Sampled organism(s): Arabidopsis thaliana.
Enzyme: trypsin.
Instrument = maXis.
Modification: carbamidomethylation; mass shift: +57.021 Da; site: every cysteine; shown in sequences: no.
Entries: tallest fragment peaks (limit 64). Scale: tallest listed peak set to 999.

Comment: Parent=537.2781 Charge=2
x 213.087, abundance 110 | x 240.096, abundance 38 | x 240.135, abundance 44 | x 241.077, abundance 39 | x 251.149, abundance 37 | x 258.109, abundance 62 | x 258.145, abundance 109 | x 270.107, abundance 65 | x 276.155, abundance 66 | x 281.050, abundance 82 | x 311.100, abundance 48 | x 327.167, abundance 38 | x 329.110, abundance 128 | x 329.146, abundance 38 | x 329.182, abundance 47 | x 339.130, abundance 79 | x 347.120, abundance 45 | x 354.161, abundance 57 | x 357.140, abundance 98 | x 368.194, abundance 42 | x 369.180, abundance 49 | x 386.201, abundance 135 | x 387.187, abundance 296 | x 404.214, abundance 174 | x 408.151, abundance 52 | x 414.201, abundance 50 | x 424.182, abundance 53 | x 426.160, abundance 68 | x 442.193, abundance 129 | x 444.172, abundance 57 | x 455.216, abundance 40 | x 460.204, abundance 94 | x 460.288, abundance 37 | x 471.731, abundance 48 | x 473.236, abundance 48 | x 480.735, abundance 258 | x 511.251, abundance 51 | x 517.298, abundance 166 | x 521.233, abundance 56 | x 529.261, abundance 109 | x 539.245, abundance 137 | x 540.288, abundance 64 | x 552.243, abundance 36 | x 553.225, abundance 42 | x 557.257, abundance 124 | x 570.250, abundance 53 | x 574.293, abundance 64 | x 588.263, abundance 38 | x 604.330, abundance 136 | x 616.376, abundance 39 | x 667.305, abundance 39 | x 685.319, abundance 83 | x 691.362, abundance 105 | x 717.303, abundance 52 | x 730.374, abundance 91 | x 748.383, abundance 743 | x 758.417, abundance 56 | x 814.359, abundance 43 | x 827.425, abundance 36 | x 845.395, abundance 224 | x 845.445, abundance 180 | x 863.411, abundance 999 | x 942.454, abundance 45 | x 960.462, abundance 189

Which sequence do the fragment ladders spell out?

With a charge of 2+, the precursor at m/z 537.2781 amounts to 1072.542 Da as a neutral molecule.

y ions read from the C-terminal end; the starting point is water plus a proton (19.018):
y2 276.155: +257.137 = a gap that may be E + K, or R + T (this step gives no order)
y3 404.214: +128.059 = Q
y4 517.298: +113.084 = L/I
y5 604.330: +87.032 = S
y6 691.362: +87.032 = S
y7 748.383: +57.021 = G
y8 863.411: +115.028 = D
y9 960.462: +97.051 = P
MH+ - last y ion: 113.09 = L/I

So far the sequence reads LPDGSSLQ[257.137], with masses in place of the unread parts. I and L are not distinguished.

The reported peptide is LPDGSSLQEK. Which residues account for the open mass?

Gap 257.137 -> EK (257.138)
The whole peptide comes to 1072.540 Da, against 1072.542 measured.

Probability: 99%
Peak assignments:
ion	m/z
y(8)	863.411
y(7)	748.383
y(3)-NH3	387.187
y(9)++	480.735
y(8)-H2O	845.395
y(9)	960.462
y(3)	404.214
y(4)	517.298
b(6)-H2O	539.245
y(5)	604.330
y(3)-H2O	386.201
b(6)	557.257
internal PD	213.087
y(2)-H2O	258.145
a(6)	529.261
y(6)	691.362
internal PDGS	357.140
y(7)-H2O	730.374
y(2)	276.155
internal PDG	270.107
internal QE	258.109
internal PDGSS	444.172
y(9)-H2O++	471.731
internal SLQ	329.182
y(9)-H2O	942.454
internal DGSS	347.120
internal QE-H2O	240.096